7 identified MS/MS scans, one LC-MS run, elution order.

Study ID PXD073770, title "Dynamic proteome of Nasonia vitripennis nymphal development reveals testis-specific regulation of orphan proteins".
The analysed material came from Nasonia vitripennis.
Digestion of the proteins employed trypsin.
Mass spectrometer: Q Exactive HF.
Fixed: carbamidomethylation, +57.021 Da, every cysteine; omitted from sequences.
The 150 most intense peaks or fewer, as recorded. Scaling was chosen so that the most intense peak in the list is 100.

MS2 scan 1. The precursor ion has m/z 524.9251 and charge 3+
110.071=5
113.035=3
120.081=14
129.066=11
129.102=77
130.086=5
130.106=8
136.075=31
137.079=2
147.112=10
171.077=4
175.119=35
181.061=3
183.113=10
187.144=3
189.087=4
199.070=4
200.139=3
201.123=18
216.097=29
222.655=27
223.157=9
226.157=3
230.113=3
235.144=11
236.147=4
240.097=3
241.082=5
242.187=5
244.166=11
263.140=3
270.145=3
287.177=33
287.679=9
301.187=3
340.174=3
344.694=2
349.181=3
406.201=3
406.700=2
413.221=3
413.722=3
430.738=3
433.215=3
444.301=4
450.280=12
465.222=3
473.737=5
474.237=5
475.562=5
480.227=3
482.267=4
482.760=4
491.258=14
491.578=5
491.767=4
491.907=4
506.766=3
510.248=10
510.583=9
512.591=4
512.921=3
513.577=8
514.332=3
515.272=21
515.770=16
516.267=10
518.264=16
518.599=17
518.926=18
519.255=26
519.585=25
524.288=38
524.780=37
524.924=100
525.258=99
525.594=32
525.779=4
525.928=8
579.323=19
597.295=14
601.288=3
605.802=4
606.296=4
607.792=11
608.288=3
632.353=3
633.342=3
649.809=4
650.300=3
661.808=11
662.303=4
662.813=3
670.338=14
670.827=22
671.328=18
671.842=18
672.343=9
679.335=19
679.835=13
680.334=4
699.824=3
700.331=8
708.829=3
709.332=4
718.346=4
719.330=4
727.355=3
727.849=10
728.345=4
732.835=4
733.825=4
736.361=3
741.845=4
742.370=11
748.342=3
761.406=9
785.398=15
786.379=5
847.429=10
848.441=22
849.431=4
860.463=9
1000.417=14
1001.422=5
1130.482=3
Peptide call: TNFNDRHDEIRR (prob. 0.99)
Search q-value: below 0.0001
Measured neutral mass: 1571.753 Da
Ion assignments: 110.071 immonium H, 120.081 immonium F, 175.119 y1, 199.070 b2-17, 216.097 b2, 222.655 y3^2, 223.157 y3^2 iso1, 287.177 y4^2, 287.679 y4^2 iso1, 344.694 y5^2, 413.221 y6^2, 444.301 y3, 482.267 y7-18^2, 482.760 y7-17^2, 518.926 precursor-18^3, 519.255 precursor-17^3, 519.585 precursor-17^3 iso1, 524.924 precursor^3, 525.258 precursor^3 iso1, 525.594 precursor^3 iso2, 525.928 precursor^3 iso3, 597.295 y9-17^2, 605.802 y9^2, 670.338 y10-18^2, 670.827 y10-17^2, 671.328 y10-17^2 iso1, 679.335 y10^2, 679.835 y10^2 iso1, 680.334 y10^2 iso2, 699.824 b11^2, 727.355 y11-18^2, 727.849 y11-17^2, 728.345 y11-17^2 iso1, 736.361 y11^2, 748.342 b6, 1000.417 b8, 1001.422 b8 iso1

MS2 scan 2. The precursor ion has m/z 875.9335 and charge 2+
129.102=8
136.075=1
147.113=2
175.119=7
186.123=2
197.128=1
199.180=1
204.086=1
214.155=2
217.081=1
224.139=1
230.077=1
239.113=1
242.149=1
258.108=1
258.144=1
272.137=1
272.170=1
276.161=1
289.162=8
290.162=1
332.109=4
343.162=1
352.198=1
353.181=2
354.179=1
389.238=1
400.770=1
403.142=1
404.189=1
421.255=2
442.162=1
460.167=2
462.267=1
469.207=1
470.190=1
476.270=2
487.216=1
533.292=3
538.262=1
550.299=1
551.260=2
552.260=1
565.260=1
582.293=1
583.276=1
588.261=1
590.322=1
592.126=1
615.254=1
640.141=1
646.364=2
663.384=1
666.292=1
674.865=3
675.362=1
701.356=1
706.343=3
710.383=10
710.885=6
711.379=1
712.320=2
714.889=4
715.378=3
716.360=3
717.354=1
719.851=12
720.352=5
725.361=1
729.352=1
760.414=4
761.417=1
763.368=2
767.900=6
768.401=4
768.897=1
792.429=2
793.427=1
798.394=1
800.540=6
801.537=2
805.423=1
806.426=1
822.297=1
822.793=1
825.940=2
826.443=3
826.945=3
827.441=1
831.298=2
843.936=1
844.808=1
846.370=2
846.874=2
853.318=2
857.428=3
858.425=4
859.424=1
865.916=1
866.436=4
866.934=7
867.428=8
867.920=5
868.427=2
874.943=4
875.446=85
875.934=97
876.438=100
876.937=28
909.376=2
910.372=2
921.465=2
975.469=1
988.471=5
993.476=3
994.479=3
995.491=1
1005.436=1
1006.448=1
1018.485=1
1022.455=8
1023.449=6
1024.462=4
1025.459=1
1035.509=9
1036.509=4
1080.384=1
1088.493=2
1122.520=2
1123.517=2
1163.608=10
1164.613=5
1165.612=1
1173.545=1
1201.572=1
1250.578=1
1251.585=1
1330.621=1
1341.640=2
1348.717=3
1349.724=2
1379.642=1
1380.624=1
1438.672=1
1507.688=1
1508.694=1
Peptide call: SEDAGKKNEELEFVR (prob. 0.99)
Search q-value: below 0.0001
Measured neutral mass: 1749.852 Da
Ion assignments: 175.119 y1, 217.081 b2, 332.109 b3, 403.142 b4, 421.255 y3, 442.162 b5-18, 460.167 b5, 550.299 y4, 588.261 b6, 646.364 y10^2, 663.384 y5, 674.865 y11^2, 675.362 y11^2 iso1, 710.383 y12^2, 710.885 y12^2 iso1, 716.360 b7, 767.900 y13^2, 768.401 y13^2 iso1, 768.897 y13^2 iso2, 792.429 y6, 793.427 y6 iso1, 866.934 precursor-18^2, 867.428 precursor-17^2, 875.934 precursor^2, 876.438 precursor^2 iso1, 876.937 precursor^2 iso2, 921.465 y7, 1018.485 y8-17, 1035.509 y8, 1036.509 y8 iso1, 1088.493 b10, 1163.608 y9, 1164.613 y9 iso1, 1165.612 y9 iso2, 1201.572 b11, 1330.621 b12, 1348.717 y11, 1349.724 y11 iso1

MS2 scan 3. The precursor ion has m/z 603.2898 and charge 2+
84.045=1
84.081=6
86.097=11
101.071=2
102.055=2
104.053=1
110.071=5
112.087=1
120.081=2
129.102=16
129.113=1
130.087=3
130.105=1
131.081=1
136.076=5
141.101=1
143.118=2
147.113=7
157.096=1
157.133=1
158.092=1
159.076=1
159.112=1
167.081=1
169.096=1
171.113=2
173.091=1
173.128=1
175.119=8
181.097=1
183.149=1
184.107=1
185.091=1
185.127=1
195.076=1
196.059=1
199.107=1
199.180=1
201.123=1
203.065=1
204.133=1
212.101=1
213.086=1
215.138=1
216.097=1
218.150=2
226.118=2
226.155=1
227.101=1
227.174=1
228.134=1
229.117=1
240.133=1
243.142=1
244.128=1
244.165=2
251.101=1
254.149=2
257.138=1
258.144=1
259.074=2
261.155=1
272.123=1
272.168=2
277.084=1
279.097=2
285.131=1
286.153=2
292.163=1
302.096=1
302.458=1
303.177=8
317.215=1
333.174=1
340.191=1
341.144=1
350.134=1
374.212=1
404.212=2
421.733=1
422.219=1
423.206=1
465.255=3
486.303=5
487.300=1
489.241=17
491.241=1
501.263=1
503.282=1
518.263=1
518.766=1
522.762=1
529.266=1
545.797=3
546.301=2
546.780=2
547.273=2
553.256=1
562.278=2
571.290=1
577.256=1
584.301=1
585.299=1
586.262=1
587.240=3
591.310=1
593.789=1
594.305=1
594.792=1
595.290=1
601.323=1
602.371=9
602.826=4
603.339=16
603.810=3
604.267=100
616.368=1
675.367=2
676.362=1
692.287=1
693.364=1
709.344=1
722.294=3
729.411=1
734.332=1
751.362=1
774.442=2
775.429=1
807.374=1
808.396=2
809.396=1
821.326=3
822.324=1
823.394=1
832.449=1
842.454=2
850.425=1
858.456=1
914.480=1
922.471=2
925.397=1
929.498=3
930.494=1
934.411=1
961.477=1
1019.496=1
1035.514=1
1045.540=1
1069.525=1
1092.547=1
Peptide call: EM(+15.99)SPELVADAK (prob. 0.99)
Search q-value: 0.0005
Measured neutral mass: 1204.565 Da
Ion assignments: 84.045 immonium E-18, 84.081 immonium K-17, 86.097 immonium L/I, 102.055 a1, 104.053 immonium M, 129.102 y1-18, 130.087 y1-17, 130.105 y1-18 iso1, 147.113 y1, 201.123 y2-17, 213.086 b2-64, 218.150 y2, 243.142 y5-18^2, 259.074 b2-18, 277.084 b2, 333.174 y3, 404.212 y4, 421.733 y8^2, 465.255 y9^2, 503.282 y5, 571.290 precursor-64^2, 616.368 y6, 842.454 y8, 929.498 y9, 930.494 y9 iso1
Another precursor seems to contribute: ASLIEDEGESR, charge 2, m/z 603.28; its peaks: 159.076 b2, 175.119 y1, 577.256 y5, 692.287 y6, 821.326 y7, 934.411 y8

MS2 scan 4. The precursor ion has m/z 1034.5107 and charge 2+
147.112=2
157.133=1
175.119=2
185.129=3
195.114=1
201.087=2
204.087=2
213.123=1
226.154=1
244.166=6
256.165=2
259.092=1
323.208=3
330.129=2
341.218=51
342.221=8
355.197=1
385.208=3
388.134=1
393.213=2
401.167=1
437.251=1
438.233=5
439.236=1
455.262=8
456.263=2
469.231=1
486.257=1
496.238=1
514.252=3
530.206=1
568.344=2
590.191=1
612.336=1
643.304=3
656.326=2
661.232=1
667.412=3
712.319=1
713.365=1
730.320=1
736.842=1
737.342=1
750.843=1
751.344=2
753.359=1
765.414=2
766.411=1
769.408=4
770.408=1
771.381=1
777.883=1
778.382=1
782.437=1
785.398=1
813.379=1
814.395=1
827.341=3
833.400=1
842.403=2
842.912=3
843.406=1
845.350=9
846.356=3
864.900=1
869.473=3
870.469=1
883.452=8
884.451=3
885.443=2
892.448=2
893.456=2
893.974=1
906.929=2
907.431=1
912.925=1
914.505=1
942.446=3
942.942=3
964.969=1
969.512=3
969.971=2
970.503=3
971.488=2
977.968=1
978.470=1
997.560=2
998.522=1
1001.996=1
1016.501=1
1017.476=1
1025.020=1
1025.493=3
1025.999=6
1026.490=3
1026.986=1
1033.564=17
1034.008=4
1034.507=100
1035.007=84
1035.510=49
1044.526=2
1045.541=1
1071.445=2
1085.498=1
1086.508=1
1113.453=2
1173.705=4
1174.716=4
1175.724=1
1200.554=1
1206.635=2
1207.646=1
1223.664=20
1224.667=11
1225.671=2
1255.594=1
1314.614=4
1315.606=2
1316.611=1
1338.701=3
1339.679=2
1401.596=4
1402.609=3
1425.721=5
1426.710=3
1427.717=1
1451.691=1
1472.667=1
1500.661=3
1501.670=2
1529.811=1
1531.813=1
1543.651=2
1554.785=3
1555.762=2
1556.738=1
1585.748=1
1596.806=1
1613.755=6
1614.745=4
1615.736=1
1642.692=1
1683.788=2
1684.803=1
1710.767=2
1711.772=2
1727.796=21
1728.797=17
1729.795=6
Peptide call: LAAEEESDPEKSDVINPPK (prob. 0.99)
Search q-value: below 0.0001
Measured neutral mass: 2067.007 Da
Ion assignments: 147.112 y1, 157.133 a2, 185.129 b2, 195.114 int. PP, 201.087 int. AE, 226.154 y2-18, 244.166 y2, 256.165 b3, 259.092 int. EE, 323.208 y3-18, 330.129 int. AEE, 341.218 y3, 342.221 y3 iso1, 355.197 int. PEK, 385.208 b4, 388.134 int. EEE, 401.167 int. AAEE, 437.251 y4-18, 438.233 y4-17, 439.236 y4-17 iso1, 455.262 y4, 456.263 y4 iso1, 486.257 a5, 496.238 b5-18, 514.252 b5, 568.344 y5, 612.336 y11^2, 656.326 int. PEKSDV, 667.412 y6, 712.319 b7-18, 713.365 y13^2, 730.320 b7, 750.843 b14^2, 765.414 y7-17, 766.411 y7-17 iso1, 777.883 y14^2, 778.382 y14^2 iso1, 782.437 y7, 827.341 b8-18, 833.400 y15-18^2, 842.403 y15^2, 842.912 y15^2 iso1, 843.406 y15^2 iso2, 845.350 b8, 846.356 b8 iso1, 869.473 y8, 870.469 y8 iso1, 906.929 y16^2, 907.431 y16^2 iso1, 912.925 b17^2, 942.446 y17^2, 942.942 y17^2 iso1, 977.968 y18^2, 978.470 y18^2 iso1, 997.560 y9, 1025.493 precursor-18^2, 1025.999 precursor-17^2, 1034.507 precursor^2, 1035.007 precursor^2 iso1, 1035.510 precursor^2 iso2, 1071.445 b10, 1206.635 y11-17, 1207.646 y11-17 iso1, 1223.664 y11, 1224.667 y11 iso1, 1225.671 y11 iso2, 1338.701 y12, 1401.596 b13, 1402.609 b13 iso1, 1425.721 y13, 1472.667 a14, 1500.661 b14, 1501.670 b14 iso1, 1554.785 y14, 1585.748 a15, 1613.755 b15, 1614.745 b15 iso1, 1615.736 b15 iso2, 1683.788 y15, 1684.803 y15 iso1, 1710.767 b16-17, 1711.772 b16-17 iso1, 1727.796 b16, 1728.797 b16 iso1, 1729.795 b16 iso2

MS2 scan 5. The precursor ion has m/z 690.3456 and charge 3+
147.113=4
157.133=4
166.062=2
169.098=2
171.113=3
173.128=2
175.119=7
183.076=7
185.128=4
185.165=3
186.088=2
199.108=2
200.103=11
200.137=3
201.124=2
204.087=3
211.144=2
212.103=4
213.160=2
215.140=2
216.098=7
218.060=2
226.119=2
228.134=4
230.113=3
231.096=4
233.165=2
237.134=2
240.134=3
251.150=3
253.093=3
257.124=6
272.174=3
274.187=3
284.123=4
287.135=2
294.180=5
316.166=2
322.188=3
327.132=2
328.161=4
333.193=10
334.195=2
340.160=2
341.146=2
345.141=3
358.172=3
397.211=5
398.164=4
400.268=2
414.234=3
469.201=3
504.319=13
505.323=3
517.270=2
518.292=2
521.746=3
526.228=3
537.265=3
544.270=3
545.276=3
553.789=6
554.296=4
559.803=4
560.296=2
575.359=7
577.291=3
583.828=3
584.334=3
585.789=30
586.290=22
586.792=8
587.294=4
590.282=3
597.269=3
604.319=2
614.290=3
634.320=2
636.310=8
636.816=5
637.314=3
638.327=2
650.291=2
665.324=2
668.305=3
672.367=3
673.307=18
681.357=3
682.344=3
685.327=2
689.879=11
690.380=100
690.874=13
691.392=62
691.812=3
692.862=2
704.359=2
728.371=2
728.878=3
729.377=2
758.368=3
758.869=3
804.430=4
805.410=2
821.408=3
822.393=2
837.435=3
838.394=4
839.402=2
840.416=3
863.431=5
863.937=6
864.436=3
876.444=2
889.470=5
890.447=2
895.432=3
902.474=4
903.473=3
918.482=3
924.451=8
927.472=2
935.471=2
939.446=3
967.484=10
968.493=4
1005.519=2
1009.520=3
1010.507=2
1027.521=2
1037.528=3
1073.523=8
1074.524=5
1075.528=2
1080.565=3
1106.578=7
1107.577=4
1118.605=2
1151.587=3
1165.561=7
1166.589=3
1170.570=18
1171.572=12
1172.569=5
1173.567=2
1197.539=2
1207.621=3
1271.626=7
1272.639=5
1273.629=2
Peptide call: AQQTNAAITPPGM(+15.99)ARPDWK (prob. 0.90)
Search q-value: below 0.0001
Measured neutral mass: 2068.015 Da
Ion assignments: 147.113 y1, 183.076 b2-17, 200.103 b2, 216.098 y3-17^2, 257.124 int. NAA, 287.135 int. TNA, 316.166 y2-17, 328.161 b3, 333.193 y2, 334.195 y2 iso1, 340.160 int. QQT-18, 358.172 int. QQT, 526.228 b5-17, 537.265 y9^2, 553.789 y10-64^2, 554.296 y10-64^2 iso1, 585.789 y10^2, 586.290 a6, 587.294 a6 iso1, 597.269 b6-17, 614.290 b6, 636.310 y11^2, 636.816 y11^2 iso1, 637.314 y11^2 iso2, 668.305 b7-17, 685.327 b7, 692.862 y12^2, 728.371 y13^2, 728.878 y13^2 iso1, 729.377 y13^2 iso2, 903.473 y17-64^2, 935.471 y17^2, 1009.520 y9-64, 1073.523 y9, 1074.524 y9 iso1, 1075.528 y9 iso2, 1106.578 y10-64, 1107.577 y10-64 iso1, 1170.570 y10, 1171.572 y10 iso1, 1172.569 y10 iso2, 1173.567 y10 iso3, 1207.621 y11-64, 1271.626 y11, 1272.639 y11 iso1

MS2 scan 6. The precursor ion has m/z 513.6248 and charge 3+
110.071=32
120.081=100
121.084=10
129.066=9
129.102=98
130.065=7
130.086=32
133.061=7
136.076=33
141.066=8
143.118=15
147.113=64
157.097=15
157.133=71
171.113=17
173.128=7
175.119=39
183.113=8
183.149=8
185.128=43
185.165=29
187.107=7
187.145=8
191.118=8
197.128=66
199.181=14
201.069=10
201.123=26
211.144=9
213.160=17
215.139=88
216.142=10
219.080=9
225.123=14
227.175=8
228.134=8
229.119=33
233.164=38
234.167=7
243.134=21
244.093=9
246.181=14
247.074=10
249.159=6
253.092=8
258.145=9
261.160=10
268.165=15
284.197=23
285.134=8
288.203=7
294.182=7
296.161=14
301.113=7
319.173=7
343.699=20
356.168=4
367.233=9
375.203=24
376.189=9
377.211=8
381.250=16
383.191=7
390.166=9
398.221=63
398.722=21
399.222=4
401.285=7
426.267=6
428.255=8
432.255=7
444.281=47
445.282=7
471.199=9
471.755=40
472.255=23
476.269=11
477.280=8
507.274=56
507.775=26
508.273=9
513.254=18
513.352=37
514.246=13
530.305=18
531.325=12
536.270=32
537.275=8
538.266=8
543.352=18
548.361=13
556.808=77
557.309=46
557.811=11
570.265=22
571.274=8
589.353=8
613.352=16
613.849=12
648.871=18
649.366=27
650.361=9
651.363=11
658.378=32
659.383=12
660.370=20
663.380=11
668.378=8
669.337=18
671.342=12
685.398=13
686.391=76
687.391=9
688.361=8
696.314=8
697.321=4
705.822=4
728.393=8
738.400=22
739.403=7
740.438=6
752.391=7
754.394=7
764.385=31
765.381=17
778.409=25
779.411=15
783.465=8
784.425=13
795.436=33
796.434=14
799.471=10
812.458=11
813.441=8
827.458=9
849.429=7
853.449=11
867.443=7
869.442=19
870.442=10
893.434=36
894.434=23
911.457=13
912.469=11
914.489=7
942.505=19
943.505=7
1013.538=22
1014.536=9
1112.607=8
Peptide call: ELAIVAFHDVPTVK (prob. 0.99)
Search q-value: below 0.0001
Measured neutral mass: 1537.853 Da
Ion assignments: 110.071 immonium H, 120.081 immonium F, 121.084 immonium F iso1, 129.102 y1-18, 130.086 y1-17, 147.113 y1, 215.139 a2, 216.142 a2 iso1, 225.123 b2-18, 243.134 b2, 246.181 y2, 284.197 int. AIV, 296.161 b3-18, 356.168 int. AFH, 398.221 y7^2, 398.722 y7^2 iso1, 399.222 y7^2 iso2, 426.267 y4-18, 444.281 y4, 445.282 y4 iso1, 471.199 int. AFHD, 471.755 y8^2, 472.255 y8^2 iso1, 507.274 y9^2, 507.775 y9^2 iso1, 508.273 y9^2 iso2, 543.352 y5, 556.808 y10^2, 557.309 y10^2 iso1, 557.811 y10^2 iso2, 613.352 y11^2, 613.849 y11^2 iso1, 648.871 y12^2, 658.378 y6, 659.383 y6 iso1, 778.409 y7-17, 779.411 y7-17 iso1, 795.436 y7, 796.434 y7 iso1, 942.505 y8, 943.505 y8 iso1, 1013.538 y9, 1014.536 y9 iso1, 1112.607 y10

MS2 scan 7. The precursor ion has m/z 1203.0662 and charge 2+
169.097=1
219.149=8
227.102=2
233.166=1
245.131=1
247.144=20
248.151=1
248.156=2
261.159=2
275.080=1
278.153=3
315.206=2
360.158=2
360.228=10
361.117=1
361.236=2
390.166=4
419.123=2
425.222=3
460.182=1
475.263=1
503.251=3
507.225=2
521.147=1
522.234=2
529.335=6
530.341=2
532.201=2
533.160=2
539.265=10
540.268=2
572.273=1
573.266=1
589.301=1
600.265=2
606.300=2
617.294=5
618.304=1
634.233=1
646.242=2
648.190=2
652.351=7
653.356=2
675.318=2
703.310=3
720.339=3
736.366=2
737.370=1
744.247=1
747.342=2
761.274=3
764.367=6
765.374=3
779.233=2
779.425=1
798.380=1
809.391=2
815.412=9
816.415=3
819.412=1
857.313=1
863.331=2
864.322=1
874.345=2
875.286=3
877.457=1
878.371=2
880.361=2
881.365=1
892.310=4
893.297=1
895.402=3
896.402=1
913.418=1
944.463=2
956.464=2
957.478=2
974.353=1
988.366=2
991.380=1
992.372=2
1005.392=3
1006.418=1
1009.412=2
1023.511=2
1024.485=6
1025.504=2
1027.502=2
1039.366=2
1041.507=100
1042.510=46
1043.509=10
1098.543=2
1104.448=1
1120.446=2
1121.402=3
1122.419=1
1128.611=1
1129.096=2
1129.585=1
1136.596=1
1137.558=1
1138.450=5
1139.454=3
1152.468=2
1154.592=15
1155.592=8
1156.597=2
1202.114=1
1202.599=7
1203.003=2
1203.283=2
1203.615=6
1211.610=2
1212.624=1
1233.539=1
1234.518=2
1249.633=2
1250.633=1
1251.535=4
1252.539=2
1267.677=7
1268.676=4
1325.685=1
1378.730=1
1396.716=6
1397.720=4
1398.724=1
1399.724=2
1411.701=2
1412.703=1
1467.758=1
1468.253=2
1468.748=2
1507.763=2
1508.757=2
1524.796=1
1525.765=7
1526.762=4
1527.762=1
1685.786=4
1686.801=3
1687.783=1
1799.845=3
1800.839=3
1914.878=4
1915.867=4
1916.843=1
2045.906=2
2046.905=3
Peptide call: VFIMDNCEELIPEYLNFMK (prob. 0.99)
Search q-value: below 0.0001
Measured neutral mass: 2404.118 Da
Ion assignments: 219.149 a2, 227.102 int. PE, 233.166 int. FI-28, 245.131 int. IM, 247.144 b2, 261.159 int. FI, 275.080 int. NC, 278.153 y2, 360.158 int. IMD, 360.228 b3, 361.117 int. MDN, 390.166 int. PEY, 419.123 int. CEE, 425.222 y3, 503.251 int. IPEY, 507.225 int. FIMD, 521.147 int. MDNC, 522.234 y4-17, 539.265 y4, 540.268 y4 iso1, 606.300 b5, 617.294 int. PEYLN, 652.351 y5, 653.356 y5 iso1, 703.310 b6-17, 720.339 b6, 798.380 y6-17, 815.412 y6, 816.415 y6 iso1, 880.361 b7, 881.365 b7 iso1, 944.463 y7, 1009.412 b8, 1024.485 y8-17, 1041.507 y8, 1042.510 y8 iso1, 1043.509 y8 iso2, 1120.446 b9-18, 1137.558 y9-17, 1138.450 b9, 1139.454 b9 iso1, 1154.592 y9, 1155.592 y9 iso1, 1156.597 y9 iso2, 1233.539 b10-18, 1234.518 b10-17, 1251.535 b10, 1252.539 b10 iso1, 1267.677 y10, 1268.676 y10 iso1, 1396.716 y11, 1397.720 y11 iso1, 1398.724 y11 iso2, 1399.724 y11 iso3, 1507.763 y12-18, 1508.757 y12-18 iso1, 1525.765 y12, 1526.762 y12 iso1, 1527.762 y12 iso2, 1685.786 y13, 1686.801 y13 iso1, 1799.845 y14, 1800.839 y14 iso1, 1914.878 y15, 1915.867 y15 iso1, 2045.906 y16, 2046.905 y16 iso1